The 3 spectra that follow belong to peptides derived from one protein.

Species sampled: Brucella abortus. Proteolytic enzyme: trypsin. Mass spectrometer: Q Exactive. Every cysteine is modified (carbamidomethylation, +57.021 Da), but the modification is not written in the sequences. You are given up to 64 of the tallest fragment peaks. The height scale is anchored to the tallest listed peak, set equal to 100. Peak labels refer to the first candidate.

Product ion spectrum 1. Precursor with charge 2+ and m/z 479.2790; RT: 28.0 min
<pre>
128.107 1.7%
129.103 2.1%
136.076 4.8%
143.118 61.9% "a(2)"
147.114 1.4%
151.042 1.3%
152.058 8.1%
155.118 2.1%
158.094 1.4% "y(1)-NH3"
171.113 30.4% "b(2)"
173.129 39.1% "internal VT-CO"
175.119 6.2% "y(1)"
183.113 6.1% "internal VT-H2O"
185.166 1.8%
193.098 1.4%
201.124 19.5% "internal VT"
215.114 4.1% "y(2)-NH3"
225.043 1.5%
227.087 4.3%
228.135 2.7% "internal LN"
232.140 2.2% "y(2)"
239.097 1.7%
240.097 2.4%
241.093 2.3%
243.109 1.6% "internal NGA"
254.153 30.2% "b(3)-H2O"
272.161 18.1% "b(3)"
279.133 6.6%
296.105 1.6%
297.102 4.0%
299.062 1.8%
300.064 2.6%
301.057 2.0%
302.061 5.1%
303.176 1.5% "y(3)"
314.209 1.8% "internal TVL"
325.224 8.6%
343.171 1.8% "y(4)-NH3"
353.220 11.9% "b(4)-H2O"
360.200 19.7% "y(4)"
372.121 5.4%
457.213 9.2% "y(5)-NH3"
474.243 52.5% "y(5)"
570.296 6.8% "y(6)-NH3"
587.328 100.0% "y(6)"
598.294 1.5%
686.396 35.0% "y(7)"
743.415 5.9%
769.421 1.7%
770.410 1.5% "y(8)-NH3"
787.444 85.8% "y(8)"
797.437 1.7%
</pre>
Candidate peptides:
1. AVTVLNGAGR (99%)

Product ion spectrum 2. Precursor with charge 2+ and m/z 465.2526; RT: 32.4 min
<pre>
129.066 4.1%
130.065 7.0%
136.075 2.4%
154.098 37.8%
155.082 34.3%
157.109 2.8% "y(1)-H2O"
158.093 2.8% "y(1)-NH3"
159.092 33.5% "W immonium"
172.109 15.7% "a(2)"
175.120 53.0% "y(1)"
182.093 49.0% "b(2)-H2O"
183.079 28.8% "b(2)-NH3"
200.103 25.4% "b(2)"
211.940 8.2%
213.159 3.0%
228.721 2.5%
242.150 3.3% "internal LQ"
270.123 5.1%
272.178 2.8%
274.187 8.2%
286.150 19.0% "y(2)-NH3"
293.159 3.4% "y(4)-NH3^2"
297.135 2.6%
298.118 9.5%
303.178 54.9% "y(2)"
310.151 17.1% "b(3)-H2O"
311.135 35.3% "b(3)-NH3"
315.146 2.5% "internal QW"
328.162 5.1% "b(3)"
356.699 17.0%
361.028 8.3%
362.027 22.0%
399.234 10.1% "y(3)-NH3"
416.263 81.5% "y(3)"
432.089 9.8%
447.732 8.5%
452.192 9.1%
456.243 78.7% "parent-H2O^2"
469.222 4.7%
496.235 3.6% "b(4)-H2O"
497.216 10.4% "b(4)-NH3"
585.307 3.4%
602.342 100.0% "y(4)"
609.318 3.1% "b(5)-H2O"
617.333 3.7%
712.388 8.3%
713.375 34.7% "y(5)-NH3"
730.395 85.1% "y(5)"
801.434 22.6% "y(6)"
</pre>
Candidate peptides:
1. QAQWLQR (99%)

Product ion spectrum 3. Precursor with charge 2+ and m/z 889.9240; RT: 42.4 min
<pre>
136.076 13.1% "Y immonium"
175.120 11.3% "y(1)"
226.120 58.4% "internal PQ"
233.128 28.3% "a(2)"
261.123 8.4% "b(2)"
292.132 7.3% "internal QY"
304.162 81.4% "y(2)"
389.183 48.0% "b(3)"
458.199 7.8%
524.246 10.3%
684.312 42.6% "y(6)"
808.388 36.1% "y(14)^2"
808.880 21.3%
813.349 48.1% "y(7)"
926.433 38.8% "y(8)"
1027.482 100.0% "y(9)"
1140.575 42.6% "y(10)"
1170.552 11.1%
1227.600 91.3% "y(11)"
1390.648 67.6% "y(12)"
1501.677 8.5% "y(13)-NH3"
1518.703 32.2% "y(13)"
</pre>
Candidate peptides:
1. YPQYSITIEGHADER (99%)

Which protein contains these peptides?
Peptidoglycan-associated lipoprotein (pal, P0A3S9).

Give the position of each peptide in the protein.
QAQWLQR (81-87), YPQYSITIEGHADER (88-102), AVTVLNGAGR (159-168).

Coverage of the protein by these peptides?
Coverage = 32/168 residues = 19%.